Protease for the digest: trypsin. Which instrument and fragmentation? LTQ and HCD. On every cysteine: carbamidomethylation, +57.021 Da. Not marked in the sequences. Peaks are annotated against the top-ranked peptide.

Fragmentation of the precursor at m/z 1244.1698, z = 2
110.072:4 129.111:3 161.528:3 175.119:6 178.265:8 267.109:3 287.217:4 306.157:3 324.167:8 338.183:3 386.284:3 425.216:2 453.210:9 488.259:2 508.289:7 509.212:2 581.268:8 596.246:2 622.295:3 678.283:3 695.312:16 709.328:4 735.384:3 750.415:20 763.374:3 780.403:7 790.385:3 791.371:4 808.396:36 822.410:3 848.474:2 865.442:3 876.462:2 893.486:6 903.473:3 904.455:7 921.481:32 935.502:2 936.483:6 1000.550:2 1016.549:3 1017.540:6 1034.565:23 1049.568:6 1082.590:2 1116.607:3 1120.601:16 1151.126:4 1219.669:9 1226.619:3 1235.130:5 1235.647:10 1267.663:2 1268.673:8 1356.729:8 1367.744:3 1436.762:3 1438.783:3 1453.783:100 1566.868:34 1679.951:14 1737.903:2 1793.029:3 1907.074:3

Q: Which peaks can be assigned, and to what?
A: 110.072 imm. H | 175.119 y1 | 267.109 internal-HE | 306.157 b3-H2O | 324.167 b3 | 338.183 y2 | 425.216 a4 | 453.210 b4 | 508.289 y4 | 509.212 internal-HEQN | 581.268 b5 | 678.283 b6-NH3 | 695.312 b6 | 750.415 y6 | 780.403 a7 | 790.385 b7-H2O | 791.371 b7-NH3 | 808.396 b7 | 865.442 y7 | 893.486 a8 | 903.473 b8-H2O | 904.455 b8-NH3 | 921.481 b8 | 936.483 y8 | 1016.549 b9-H2O | 1017.540 b9-NH3 | 1034.565 b9 | 1049.568 y9 | 1082.590 y19 2+ | 1120.601 y10 | 1151.126 y20 2+ | 1219.669 y11 | 1268.673 b11 | 1356.729 y12 | 1367.744 b12 | 1436.762 y13-NH3 | 1438.783 b13 | 1453.783 y13 | 1566.868 y14 | 1679.951 y15 | 1793.029 y16 | 1907.074 y17

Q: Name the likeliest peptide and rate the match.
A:
1. VSHEQNLILPHVALADLEAVYR: 99%

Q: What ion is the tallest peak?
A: At m/z 1453.783: y13, corresponding to the last 13 residues (PHVALADLEAVYR), charge 1+.